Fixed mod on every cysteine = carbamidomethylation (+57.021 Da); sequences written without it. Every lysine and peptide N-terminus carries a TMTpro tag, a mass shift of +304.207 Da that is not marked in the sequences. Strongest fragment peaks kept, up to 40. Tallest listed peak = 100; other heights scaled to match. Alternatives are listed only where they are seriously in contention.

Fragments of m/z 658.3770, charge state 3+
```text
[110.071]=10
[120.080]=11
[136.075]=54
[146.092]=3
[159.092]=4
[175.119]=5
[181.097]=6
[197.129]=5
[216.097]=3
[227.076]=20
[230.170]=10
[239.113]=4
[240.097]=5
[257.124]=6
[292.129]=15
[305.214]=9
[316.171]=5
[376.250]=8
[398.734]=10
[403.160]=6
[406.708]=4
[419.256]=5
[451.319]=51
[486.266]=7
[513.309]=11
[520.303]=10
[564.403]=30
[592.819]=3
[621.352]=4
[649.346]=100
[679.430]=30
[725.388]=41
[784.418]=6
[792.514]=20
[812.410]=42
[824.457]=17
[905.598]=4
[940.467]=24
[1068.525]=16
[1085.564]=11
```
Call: NTEYQQLLDIK
Confidence in the match: high
PTMs: only the fixed ones | Molecular formula: C76[13C]14H147N17[15N]4O27 | Intensity explained: 67% | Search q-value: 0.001 | From protein: Keratin, type I cytoskeletal 10 (KRT10, P13645) | Location: 429-439 | Precursor neutral mass: 1972.109 Da | Order not fixed by the main ion series: none
Peak annotations: 136.075 -> imm. Y | 257.124 -> QQ internal | 292.129 -> YQ internal | 305.214 -> intact tag | 419.256 -> b1 | 451.319 -> y1 | 520.303 -> b2 | 564.403 -> y2 | 621.352 -> a3 | 649.346 -> b3 | 679.430 -> y3 | 784.418 -> a4 | 792.514 -> y4 | 812.410 -> b4 | 905.598 -> y5 | 940.467 -> b5 | 1068.525 -> b6

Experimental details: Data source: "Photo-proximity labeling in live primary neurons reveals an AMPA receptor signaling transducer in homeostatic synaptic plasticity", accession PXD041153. The sample comes from Rattus norvegicus. Recorded for this sample: material: primary neurons. Enzyme used for proteolysis: trypsin. Measured on Orbitrap Exploris 480. Peaks come from MaxQuant's processed lists, in which most multiply charged fragments are given as 1+.